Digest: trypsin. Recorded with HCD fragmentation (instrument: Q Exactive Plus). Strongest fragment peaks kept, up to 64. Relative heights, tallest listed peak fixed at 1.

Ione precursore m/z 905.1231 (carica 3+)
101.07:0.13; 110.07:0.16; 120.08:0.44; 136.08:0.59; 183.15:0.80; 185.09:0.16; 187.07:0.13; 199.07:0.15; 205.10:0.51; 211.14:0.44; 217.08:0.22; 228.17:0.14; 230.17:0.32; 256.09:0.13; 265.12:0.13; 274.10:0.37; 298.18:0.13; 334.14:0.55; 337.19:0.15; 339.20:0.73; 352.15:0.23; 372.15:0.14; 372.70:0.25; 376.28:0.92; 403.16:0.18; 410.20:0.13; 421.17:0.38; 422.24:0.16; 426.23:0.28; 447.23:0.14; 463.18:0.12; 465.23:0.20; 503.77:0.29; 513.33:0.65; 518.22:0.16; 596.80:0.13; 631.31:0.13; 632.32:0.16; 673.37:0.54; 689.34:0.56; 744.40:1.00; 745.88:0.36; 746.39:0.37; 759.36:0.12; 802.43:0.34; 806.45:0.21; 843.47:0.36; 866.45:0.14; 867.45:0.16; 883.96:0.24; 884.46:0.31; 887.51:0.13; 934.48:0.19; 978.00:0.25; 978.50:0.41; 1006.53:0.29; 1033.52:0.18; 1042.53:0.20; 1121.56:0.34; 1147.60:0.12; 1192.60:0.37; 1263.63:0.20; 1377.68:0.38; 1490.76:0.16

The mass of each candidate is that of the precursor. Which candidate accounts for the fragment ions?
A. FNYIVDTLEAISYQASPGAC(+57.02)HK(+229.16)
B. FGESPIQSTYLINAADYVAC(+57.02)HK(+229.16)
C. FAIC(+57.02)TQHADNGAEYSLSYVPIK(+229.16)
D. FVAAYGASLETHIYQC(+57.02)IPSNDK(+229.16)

Option B. b and y ion matches: 6 for A, 29 for B, 1 for C and 1 for D.

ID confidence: 99%
Peak assignments:
immonium Q: 101.07
immonium H: 110.07
immonium F: 120.08
immonium Y: 136.08
internal-PI-CO: 183.15
internal-SP: 185.09
internal-GE: 187.07
internal-ES-H2O: 199.07
b(2): 205.10
internal-PI: 211.14
internal-ES: 217.08
cleaved tag: 230.17
internal-GES-H2O: 256.09
internal-TY: 265.12
internal-GES: 274.10
internal-SPI: 298.18
b(3): 334.14
y(3)++: 337.19
internal-PIQ: 339.20
internal-STY: 352.15
internal-NAAD: 372.15
y(4)++: 372.70
y(1): 376.28
b(4)-H2O: 403.16
b(4): 421.17
y(5)++: 422.24
internal-SPIQ: 426.23
internal-STYL: 465.23
y(6)++: 503.77
y(2): 513.33
b(5): 518.22
y(8)++: 596.80
b(6): 631.31
y(9)++: 632.32
y(3): 673.37
y(10)++: 689.34
y(4): 744.40
y(11)++: 745.88
y(11)++ isotope: 746.39
b(7): 759.36
y(12)++: 802.43
y(5): 843.47
y(13)++: 883.96
y(13)++ isotope: 884.46
y(14)++: 934.48
y(15)++: 978.00
y(15)++ isotope: 978.50
y(6): 1006.53
y(16)-NH3++: 1033.52
y(7): 1121.56
y(8): 1192.60
y(9): 1263.63
y(10): 1377.68
y(11): 1490.76